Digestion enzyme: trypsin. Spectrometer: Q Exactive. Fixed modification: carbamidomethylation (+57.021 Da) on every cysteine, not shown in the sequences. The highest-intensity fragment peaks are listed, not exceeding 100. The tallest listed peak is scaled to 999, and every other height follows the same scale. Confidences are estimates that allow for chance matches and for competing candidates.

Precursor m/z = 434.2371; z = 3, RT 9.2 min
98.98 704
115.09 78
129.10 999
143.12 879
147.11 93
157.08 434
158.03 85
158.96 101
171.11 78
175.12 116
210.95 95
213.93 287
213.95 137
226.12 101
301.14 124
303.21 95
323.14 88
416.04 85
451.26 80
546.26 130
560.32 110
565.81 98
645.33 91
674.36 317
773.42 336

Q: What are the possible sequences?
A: AVDNKVNAADRK (99%)

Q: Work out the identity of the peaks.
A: y1-H2O+ at 129.10, a2+ at 143.12, y7+ at 773.42, y6+ at 674.36, y5+ at 560.32, y10++ at 565.81, y2+ at 303.21, y1+ at 147.11, y8++ at 451.26, b2+ at 171.11

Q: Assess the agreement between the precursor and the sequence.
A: m/z (calc) = 434.2371; error = 0.0 ppm.

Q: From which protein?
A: Protein sleepless (DPMN_165756, A0A9D4EVI0), residues 58 to 69.

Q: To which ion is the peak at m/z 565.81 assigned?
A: The signal at m/z 565.81 is annotated y10++: the last 10 residues (DNKVNAADRK), charge 2+.

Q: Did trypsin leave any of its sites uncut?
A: Uncut after K5 and R11; total 2.